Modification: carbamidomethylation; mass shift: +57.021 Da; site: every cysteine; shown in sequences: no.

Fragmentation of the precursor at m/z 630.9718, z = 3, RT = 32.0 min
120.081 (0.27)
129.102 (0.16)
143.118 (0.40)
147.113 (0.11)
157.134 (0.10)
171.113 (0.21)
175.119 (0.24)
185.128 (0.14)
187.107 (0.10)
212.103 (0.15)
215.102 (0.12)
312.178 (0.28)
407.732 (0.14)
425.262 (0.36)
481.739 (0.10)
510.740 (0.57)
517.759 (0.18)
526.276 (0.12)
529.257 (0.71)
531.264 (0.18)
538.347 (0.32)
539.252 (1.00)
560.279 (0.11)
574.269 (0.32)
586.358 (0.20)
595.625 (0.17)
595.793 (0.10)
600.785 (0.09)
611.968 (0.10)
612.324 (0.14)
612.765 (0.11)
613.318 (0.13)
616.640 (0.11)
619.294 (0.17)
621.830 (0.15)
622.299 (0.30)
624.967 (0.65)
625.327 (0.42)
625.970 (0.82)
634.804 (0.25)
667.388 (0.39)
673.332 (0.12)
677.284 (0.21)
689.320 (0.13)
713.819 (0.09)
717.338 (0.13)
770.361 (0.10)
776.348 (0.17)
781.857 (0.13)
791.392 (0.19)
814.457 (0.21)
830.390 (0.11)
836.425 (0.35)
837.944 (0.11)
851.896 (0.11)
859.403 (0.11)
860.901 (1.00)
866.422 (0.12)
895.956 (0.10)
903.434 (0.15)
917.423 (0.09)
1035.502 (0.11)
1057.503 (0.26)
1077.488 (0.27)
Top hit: GLGTEKEDSCFELLHR
Probability: 0.99
Also possible: none
Formula: C80H127N23O28S
Cleavages seen: 10 of 15
Order taken from the database: G3-D8
Peak labels:
mz,ion
175.12,y1
312.18,y2
425.26,y3
538.35,y4
667.39,y5
814.46,y6
407.73,y6(2+)
531.26,y8(2+)
860.90,y14(2+)
574.27,y14(3+)
611.97,y15(3+)
171.11,b2
830.39,b8
917.42,b9
612.77,b11(2+)
677.28,b12(2+)
851.90,y14-18(2+)
143.12,a2
624.97,parent-18(3+)
120.08,F immonium
Probable second peptide in the scan: REEPLPNPGSFDELHR, 3+, precursor 631.65. Ions: b5 625.33, b7 836.43, y7 903.43, y9 1057.50

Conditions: Experimental condition: run type: standard. Peptides were fragmented with HCD. Origin: chemical peptide synthesis.